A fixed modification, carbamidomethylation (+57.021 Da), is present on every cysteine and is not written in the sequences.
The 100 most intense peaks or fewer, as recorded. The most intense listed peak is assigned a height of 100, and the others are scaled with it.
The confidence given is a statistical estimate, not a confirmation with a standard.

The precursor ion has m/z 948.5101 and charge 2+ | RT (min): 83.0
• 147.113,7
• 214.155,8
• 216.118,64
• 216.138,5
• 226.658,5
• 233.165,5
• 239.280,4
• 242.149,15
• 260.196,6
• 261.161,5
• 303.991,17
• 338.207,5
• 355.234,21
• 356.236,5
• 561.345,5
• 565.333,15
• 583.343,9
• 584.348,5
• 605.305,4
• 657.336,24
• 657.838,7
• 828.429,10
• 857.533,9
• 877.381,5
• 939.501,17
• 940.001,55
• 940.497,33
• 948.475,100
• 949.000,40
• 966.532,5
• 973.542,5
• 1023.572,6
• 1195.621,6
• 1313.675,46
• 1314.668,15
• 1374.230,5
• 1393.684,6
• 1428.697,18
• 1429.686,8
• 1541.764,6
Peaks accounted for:
940.001	prec-NH3++
1313.675	y11
940.497	prec-NH3++ M+1
657.336	y11++
355.234	b3
1428.697	y12
939.501	prec-H2O++
1314.668	y11 M+1
242.149	b2
565.333	b5-H2O
583.343	b5
214.155	a2
147.113	y1
657.838	y11++ M+1
1541.764	y13
260.196	y2
338.207	b3-NH3
584.348	b5 M+1
356.236	b3 M+1
Matches:
1. QLLIDPEDDVRDNILK	good, 90%
Modified residues: none
Elemental formula: C82H138N22O29
Monoisotopic mass: 1895.0000 Da
Mass error: +3.0 ppm
Bond coverage: 6 of 15
Neutral mass: 1895.006 Da

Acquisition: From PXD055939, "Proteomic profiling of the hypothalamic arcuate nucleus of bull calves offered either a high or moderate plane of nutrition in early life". The origin of the sample is Bos taurus. Recorded for this sample: material: hypothalamic arcuate nucleus. Protease for the digest: trypsin. The fragmentation method was HCD, and the measurements were made on Q Exactive HF.